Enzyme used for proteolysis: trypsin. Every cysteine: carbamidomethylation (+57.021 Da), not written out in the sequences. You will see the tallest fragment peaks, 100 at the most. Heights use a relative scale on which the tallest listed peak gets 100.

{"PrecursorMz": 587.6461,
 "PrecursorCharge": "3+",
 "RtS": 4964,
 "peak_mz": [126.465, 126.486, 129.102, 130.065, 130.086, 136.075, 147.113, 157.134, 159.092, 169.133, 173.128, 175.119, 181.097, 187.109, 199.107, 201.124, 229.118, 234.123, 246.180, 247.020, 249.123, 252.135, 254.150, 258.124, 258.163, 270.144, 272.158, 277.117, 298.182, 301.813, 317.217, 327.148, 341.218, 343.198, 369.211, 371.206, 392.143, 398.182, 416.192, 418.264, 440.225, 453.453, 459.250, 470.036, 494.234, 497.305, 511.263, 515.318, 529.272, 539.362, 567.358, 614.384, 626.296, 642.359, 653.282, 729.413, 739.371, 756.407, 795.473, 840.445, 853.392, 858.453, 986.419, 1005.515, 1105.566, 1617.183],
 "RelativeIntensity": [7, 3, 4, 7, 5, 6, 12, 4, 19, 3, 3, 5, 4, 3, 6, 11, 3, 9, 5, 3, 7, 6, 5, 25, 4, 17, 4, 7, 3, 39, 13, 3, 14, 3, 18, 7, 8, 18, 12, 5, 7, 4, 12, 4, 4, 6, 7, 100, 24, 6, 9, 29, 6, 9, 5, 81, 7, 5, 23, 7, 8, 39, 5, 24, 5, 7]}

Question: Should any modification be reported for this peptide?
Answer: Negative.

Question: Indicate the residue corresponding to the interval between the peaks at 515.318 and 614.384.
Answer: Between the peaks lies a gap of 99.066, matching valine (V), for which the residue mass is 99.068.

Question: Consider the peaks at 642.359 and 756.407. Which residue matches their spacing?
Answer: They sit 114.048 apart, and that matches asparagine (N) (residue mass 114.043).

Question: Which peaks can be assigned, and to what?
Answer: 147.113: y1 | 246.180: y2 | 317.217: y3 | 418.264: y4 | 515.318: y5 | 258.163: y5 2+ | 614.384: y6 | 729.413: y7 | 858.453: y8 | 1005.515: y9 | 258.124: b2 | 371.206: b3 | 529.272: b5 | 642.359: b6 | 756.407: b7 | 129.102: y1-H2O | 130.086: y1-NH3 | 201.124: y4-NH3 2+ | 497.305: y5-H2O | 840.445: y8-H2O | 440.225: b4-H2O | 511.263: b5-H2O | 739.371: b7-NH3 | 181.097: internal PT-H2O | 199.107: internal PT | 249.123: internal FE-CO | 252.135: internal PTA-H2O | 254.150: internal AIS-H2O | 270.144: internal PTA | 272.158: internal AIS | 277.117: internal FE | 343.198: internal AISA | 369.211: internal VPTA | 392.143: internal FED | 159.092: imm W

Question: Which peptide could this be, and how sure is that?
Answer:
* WAISALNFEDVPTAVK	99%

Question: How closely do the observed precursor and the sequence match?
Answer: Calculated m/z 587.6454 implies an error of +1.1 ppm.

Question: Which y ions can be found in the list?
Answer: y1, y2, y3, y4, y5, y6, y7, y8 and y9.